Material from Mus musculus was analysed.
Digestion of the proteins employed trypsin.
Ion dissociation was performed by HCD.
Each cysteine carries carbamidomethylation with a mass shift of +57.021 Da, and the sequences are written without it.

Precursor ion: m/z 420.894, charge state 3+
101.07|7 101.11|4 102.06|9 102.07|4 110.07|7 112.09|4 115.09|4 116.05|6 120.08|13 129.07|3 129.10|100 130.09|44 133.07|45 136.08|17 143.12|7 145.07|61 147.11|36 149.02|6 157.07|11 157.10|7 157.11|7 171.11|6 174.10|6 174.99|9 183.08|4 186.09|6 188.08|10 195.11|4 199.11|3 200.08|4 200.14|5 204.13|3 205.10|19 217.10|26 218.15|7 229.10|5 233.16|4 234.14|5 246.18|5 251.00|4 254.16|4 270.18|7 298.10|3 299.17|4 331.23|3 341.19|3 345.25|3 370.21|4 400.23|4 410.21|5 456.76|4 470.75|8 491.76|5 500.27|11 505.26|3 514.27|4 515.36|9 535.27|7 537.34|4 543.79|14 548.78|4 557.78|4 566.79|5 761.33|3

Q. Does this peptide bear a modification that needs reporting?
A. No, none.

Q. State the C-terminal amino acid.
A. Lysine [K].

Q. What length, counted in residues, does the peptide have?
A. Peptide length = 11 residues.

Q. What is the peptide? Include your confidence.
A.
* RPSLERSNSSK, 99%

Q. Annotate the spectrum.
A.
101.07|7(?) 101.11|4(imm. K) 102.06|9(imm. E) 102.07|4(?) 110.07|7(?) 112.09|4(imm. R-NH3) 115.09|4(?) 116.05|6(?) 120.08|13(?) 129.07|3(?) 129.10|100(y1-H2O) 130.09|44(y1-NH3) 133.07|45(?) 136.08|17(?) 143.12|7(?) 145.07|61(?) 147.11|36(y1) 149.02|6(?) 157.07|11(?) 157.10|7(?) 157.11|7(?) 171.11|6(?) 174.10|6(?) 174.99|9(?) 183.08|4(?) 186.09|6(?) 188.08|10(?) 195.11|4(?) 199.11|3(?) 200.08|4(?) 200.14|5(?) 204.13|3(?) 205.10|19(?) 217.10|26(?) 218.15|7(?) 229.10|5(?) 233.16|4(?) 234.14|5(y2) 246.18|5(?) 251.00|4(?) 254.16|4(b2) 270.18|7(?) 298.10|3(?) 299.17|4(?) 331.23|3(?) 341.19|3(b3) 345.25|3(?) 370.21|4(b6(2+)) 400.23|4(?) 410.21|5(?) 456.76|4(?) 470.75|8(b8(2+)) 491.76|5(?) 500.27|11(?) 505.26|3(b9-H2O(2+)) 514.27|4(b9(2+)) 515.36|9(?) 535.27|7(?) 537.34|4(?) 543.79|14(y10-H2O(2+)) 548.78|4(b10-H2O(2+)) 557.78|4(b10(2+)) 566.79|5(?) 761.33|3(?)

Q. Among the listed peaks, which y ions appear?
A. y1 and y2.